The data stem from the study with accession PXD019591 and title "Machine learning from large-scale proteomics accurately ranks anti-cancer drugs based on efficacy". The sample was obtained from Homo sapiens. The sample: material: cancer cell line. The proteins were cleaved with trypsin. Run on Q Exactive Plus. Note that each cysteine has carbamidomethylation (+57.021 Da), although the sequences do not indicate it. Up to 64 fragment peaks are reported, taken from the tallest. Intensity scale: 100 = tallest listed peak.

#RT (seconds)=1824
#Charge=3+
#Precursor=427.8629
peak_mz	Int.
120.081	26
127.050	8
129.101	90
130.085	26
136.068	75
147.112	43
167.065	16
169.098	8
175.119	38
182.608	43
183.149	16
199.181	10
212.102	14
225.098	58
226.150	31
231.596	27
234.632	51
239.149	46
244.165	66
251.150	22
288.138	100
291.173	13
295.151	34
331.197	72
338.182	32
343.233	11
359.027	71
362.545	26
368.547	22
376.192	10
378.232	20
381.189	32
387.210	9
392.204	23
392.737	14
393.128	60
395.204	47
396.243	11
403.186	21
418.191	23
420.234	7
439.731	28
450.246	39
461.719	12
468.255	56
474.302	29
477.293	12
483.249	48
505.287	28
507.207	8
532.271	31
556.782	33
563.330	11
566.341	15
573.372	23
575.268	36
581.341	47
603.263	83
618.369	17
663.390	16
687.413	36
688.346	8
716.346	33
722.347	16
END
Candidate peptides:
1) S(ph)RS(ph)PIIHSPK (99%)
Modified residues: phosphorylation on S1 and phosphorylation on S3
Cleavages seen: 6 of 9
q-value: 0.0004
From protein: Pre-mRNA cleavage complex 2 protein Pcf11 (PCF11, O94913)
Protein positions: 487-496
Precursor neutral mass: 1280.567 Da
Residues the ladder does not order: S1-S3, P4-I5
Peak labels: 147.112 is y1, 244.165 is y2, 331.197 is y3, 468.255 is y4, 234.632 is y4^2, 581.341 is y5, 291.173 is y5^2, 396.243 is y7^2, 129.101 is y1-H2O, 130.085 is y1-NH3, 450.246 is y4-H2O, 563.330 is y5-H2O, 393.128 is b3-H3PO4, 603.263 is b5-H3PO4, 716.346 is b6-H3PO4, 395.204 is parent-H3PO4^3, 338.182 is int IHS